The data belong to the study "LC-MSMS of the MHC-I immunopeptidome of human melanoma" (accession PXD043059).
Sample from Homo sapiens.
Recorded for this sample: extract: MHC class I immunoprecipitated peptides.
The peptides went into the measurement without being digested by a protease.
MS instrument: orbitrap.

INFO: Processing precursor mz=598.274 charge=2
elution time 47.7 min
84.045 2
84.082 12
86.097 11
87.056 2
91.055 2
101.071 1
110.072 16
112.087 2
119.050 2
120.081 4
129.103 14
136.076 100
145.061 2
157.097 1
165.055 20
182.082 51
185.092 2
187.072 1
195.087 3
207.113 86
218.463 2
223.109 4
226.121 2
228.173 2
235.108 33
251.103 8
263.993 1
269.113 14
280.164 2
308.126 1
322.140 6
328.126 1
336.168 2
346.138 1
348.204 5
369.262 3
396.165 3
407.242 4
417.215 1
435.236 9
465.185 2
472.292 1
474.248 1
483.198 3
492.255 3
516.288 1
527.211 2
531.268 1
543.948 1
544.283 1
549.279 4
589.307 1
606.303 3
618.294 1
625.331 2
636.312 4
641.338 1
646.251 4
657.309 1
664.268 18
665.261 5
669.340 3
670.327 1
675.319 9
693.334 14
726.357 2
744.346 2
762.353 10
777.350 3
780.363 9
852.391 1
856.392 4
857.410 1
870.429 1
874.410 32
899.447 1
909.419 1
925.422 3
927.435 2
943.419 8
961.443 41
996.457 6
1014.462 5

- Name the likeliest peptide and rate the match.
    AYSPLHGGSGSY, probability 99%

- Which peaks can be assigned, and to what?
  {"Imm-L/I": 86.097, "Imm-H": 110.072, "Imm-Y": 136.076, "int GS": 145.061, "int SP-CO": 157.097, "y1": 182.082, "int SP": 185.092, "int HG": 195.087, "a2": 207.113, "b2": 235.108, "y2-H2O": 251.103, "y2": 269.113, "y3-H2O": 308.126, "b3": 322.140, "int PLH": 348.204, "int SPLH": 435.236, "y6": 527.211, "int PLHGGS": 549.279, "a6": 641.338, "y7-H2O": 646.251, "y7": 664.268, "b6": 669.340, "b7": 726.357, "y8": 777.350, "b9-H2O": 852.391, "y9-H2O": 856.392, "y9": 874.410, "b10-H2O": 909.419, "b10": 927.435, "y10-H2O": 943.419, "y10": 961.443, "b11-H2O": 996.457, "b11": 1014.462}

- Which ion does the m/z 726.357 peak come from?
  m/z: 726.357 | Ion: b7 | Description: the first 7 residues (AYSPLHG), charge 1+